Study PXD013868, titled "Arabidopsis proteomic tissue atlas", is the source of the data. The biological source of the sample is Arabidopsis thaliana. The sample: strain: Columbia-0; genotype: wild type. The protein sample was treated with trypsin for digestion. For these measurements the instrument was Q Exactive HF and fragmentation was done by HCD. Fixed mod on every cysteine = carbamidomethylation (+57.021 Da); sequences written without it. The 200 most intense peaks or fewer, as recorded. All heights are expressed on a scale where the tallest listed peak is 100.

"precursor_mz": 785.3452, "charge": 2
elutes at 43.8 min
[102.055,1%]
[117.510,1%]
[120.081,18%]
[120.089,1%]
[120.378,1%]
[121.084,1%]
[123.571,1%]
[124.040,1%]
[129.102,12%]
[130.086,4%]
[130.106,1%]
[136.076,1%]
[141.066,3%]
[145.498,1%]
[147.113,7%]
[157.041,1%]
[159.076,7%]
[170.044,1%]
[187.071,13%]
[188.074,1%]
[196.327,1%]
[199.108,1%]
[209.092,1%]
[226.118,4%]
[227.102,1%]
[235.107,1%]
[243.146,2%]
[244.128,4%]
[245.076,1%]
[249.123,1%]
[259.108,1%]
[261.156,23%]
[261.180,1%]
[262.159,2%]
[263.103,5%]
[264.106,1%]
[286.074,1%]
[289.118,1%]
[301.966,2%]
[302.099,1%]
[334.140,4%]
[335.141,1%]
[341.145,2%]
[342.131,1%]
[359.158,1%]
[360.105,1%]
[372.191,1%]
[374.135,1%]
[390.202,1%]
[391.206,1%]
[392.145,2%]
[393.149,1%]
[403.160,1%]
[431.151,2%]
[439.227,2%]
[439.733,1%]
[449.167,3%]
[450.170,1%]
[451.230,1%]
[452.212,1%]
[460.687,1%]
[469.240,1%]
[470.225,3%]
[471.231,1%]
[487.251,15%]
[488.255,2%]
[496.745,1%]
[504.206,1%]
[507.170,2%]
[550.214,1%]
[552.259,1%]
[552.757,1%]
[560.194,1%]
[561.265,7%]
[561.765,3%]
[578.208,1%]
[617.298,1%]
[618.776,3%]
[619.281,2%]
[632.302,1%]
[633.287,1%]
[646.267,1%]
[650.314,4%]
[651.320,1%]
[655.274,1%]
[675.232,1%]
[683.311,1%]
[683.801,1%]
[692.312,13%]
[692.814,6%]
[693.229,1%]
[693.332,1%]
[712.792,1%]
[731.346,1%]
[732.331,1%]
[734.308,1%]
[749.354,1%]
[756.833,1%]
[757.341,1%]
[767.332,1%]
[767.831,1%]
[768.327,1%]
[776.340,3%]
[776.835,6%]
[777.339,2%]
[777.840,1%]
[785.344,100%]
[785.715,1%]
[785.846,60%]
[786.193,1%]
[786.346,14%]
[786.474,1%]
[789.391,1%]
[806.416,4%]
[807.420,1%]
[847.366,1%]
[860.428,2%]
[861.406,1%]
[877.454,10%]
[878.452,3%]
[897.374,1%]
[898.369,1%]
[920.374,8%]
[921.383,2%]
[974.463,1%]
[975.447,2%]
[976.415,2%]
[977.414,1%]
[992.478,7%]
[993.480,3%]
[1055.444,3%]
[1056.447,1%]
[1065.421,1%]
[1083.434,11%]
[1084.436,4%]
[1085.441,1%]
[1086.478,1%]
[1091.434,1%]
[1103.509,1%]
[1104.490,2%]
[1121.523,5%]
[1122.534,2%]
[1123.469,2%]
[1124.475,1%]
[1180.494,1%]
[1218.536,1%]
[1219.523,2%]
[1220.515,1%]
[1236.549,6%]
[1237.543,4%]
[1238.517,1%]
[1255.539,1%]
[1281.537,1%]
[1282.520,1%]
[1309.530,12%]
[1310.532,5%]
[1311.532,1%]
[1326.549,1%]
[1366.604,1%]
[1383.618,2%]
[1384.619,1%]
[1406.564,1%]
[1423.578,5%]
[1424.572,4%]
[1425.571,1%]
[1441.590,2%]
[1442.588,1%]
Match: GEFDEDARYPENK, 99%
Intensity explained: 93% | Backbone bonds with an ion: 12 of 12 | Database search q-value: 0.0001 | Protein: Vacuolar protein sorting-associated protein 29 (VPS29, Q9STT2) | Protein positions: 62-74 | Species: Arabidopsis thaliana | Precursor neutral mass: 1568.676 Da | Stretches of unproven order: none
Explained peaks:
- precursor^2, 785.344
- precursor^2 isotope, 785.846
- y_2, 261.156
- immonium F, 120.081
- y_4, 487.251
- precursor^2 2nd isotope, 786.346
- y_11^2, 692.312
- b_2, 187.071
- b_11, 1309.530
- y_1-18, 129.102
- b_9, 1083.434
- y_7, 877.454
- b_8, 920.374
- y_1, 147.113
- y_9^2, 561.265
- y_8, 992.478
- a_2, 159.076
- y_11^2 isotope, 692.814
- y_10, 1236.549
- precursor-17^2, 776.835
- b_11 isotope, 1310.532
- y_9, 1121.523
- internal FD, 263.103
- b_12, 1423.578
- y_5, 650.314
- y_2-17, 244.128
- b_12 isotope, 1424.572
- y_1-17, 130.086
- b_3, 334.140
- b_9 isotope, 1084.436
- y_6, 806.416
- y_10 isotope, 1237.543
- b_4, 449.167
- y_10^2, 618.776
- precursor-18^2, 776.340
- a_9, 1055.444
- y_7 isotope, 878.452
- y_4-17, 470.225
- y_9^2 isotope, 561.765
- y_8 isotope, 993.480
- y_11, 1383.618
- y_4 isotope, 488.255
- y_8-17, 975.447
- y_10-17, 1219.523
- internal FDED, 507.170
- b_8 isotope, 921.383
- b_4-18, 431.151
- internal EFD, 392.145
- y_10^2 isotope, 619.281
- internal PEN, 341.145
- y_7^2, 439.227
- y_2 isotope, 262.159
- y_9-17, 1104.490
- y_7-17, 860.428
- y_2-18, 243.146
- precursor-17^2 isotope, 777.339
- y_9 isotope, 1122.534
- y_11-17^2, 683.801
- y_11 isotope, 1384.619
- b_5, 578.208
- b_12 2nd isotope, 1425.571
- internal DE, 245.076
- a_11, 1281.537
- y_4-18, 469.240
- y_5-17, 633.287
- y_9-18^2, 552.259
- internal PE-18, 209.092
- y_5 isotope, 651.320
- internal PE, 227.102
- y_6 isotope, 807.420
- y_12^2, 756.833
- y_6-17, 789.391
- b_9 2nd isotope, 1085.441
- immonium F isotope, 121.084
- y_12^2 isotope, 757.341
- y_9-18^2 isotope, 552.757
- y_9-18, 1103.509
- b_11^2, 655.274
- y_7^2 isotope, 439.733
- y_3-18, 372.191
- y_5-18, 632.302
- b_5-18, 560.194
- internal FD-28, 235.107
- b_6-18, 675.232
- y_8-18, 974.463
- a_9 isotope, 1056.447
- b_11 2nd isotope, 1311.532
- internal DED, 360.105
- y_8^2, 496.745
- b_2 isotope, 188.074
- y_10-18, 1218.536
- immonium E, 102.055
- b_9-18, 1065.421
- a_5, 550.214
- y_3, 390.202
- immonium Y, 136.076
- internal ARY, 391.206
- y_11-18^2, 683.311
- internal FD isotope, 264.106
- b_4 isotope, 450.170
- internal EFD-18, 374.135
- internal PE-28, 199.108
- b_10, 1180.494
- b_8^2, 460.687
- precursor-17^2 2nd isotope, 777.840
- internal EFD isotope, 393.149
- internal YPEN, 504.206
- b_11-18^2, 646.267
- y_4-17 isotope, 471.231
- b_3 isotope, 335.141
- y_1-18 isotope, 130.106